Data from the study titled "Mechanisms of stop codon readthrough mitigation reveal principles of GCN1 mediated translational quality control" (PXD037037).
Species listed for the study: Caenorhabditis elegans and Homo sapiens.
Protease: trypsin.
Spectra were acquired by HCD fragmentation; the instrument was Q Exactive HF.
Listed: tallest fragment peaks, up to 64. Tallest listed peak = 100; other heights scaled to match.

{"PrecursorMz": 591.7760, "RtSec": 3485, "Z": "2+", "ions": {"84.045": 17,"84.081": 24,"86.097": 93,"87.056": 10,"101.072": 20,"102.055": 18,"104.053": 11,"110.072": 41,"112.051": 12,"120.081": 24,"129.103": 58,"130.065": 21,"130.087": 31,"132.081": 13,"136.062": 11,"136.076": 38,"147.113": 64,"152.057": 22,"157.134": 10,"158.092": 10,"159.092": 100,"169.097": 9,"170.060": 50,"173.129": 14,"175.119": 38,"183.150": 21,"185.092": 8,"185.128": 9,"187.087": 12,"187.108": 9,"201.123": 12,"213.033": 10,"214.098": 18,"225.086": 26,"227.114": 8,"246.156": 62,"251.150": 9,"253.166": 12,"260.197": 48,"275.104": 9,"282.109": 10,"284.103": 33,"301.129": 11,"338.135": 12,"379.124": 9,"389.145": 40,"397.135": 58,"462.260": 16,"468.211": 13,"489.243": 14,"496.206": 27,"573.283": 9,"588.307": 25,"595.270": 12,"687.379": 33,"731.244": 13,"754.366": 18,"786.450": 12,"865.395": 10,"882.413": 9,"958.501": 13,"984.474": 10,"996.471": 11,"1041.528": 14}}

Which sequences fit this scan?
WNQYESDLK (prob. 99%)

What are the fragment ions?
ion	m/z
y1	147.113
y2	260.197
y4	462.260
y6	754.366
y7	882.413
y8	996.471
b2	301.129
y1-H2O	129.103
y1-NH3	130.087
y5-H2O	573.283
y7-NH3	865.395
b2-NH3	284.103
imm(E-H2O)	84.045
imm(K-NH3)	84.081
imm(L/I)	86.097
imm(N)	87.056
imm(Q)	101.072
imm(E)	102.055
imm(Y)	136.076
imm(W)	159.092

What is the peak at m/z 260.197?
It is y2 at m/z 260.197: the last 2 residues (LK), charge 1+.

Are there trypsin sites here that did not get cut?
No.